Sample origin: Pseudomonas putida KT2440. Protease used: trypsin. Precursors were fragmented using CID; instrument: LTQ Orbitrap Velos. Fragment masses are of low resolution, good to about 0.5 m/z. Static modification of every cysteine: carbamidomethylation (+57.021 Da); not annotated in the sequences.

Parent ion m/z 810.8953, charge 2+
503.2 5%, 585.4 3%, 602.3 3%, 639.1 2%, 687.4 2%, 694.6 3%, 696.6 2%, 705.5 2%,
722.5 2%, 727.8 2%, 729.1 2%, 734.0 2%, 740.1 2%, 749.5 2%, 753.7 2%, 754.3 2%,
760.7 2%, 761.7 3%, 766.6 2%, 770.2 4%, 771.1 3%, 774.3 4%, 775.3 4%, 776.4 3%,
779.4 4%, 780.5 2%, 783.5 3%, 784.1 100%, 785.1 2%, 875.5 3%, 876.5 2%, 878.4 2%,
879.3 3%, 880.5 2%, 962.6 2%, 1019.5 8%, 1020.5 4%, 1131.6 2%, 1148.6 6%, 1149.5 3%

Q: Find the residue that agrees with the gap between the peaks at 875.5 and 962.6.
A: The difference is 87.1, which corresponds to serine (S), residue mass 87.0.

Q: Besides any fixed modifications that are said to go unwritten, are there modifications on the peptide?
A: Nope.

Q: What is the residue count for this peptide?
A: Number of residues: 15.

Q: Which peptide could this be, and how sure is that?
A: NTEKEGSSWVGGIEK
Match probability: 99%
Lower-ranked matches: -

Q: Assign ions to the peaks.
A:
ion	m/z
y5	503.2
y8	875.5
y8 M+1	876.5
y9	962.6
y11	1148.6
y11 M+1	1149.5

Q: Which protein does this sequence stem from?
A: Polyhydroxyalkanoate granule-associated protein GA2 (PP_5007, Q88D21), residues 6 to 20.

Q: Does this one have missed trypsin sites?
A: No cut occurred after K4, so the count is 1.

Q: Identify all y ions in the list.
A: y5, y8, y9 and y11.